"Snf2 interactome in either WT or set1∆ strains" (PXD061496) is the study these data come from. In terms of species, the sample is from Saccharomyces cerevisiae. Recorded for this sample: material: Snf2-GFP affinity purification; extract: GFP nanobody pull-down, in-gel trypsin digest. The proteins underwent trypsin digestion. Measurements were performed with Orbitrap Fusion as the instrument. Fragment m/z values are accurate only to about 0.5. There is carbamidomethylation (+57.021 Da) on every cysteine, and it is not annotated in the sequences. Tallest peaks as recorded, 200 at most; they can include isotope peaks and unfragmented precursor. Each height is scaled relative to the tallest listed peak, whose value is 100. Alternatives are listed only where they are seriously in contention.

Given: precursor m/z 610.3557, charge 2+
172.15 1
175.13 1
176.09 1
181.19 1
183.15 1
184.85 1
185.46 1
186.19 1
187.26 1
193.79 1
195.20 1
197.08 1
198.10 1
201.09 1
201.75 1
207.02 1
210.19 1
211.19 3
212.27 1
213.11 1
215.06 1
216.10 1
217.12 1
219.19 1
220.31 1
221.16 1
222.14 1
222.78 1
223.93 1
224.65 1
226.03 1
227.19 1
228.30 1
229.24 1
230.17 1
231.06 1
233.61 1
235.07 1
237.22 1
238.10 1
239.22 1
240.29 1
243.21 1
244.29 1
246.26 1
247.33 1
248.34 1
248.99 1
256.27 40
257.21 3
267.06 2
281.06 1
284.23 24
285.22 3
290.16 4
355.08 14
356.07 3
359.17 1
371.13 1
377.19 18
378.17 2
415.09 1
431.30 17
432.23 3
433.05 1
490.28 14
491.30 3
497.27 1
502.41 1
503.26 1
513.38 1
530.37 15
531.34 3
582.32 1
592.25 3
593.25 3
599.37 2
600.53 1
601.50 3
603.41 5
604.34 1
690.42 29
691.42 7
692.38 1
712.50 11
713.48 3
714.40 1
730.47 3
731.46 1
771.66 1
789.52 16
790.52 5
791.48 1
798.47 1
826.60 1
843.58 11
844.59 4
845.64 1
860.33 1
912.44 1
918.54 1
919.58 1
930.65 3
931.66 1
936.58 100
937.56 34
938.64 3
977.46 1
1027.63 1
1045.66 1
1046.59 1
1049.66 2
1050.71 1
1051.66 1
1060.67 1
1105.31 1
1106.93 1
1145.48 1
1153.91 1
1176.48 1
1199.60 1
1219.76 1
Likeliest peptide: LEFLLKVSDR [60%]
Precursor neutral mass: 1218.697 Da
Peak annotations:
y(2)	290.16
y(3)	377.19
y(3)+i	378.17
b(5)-17	599.37
precursor-18^2	601.50
b(7)	843.58
b(7)+i	844.59
b(8)	930.65
b(8)+i	931.66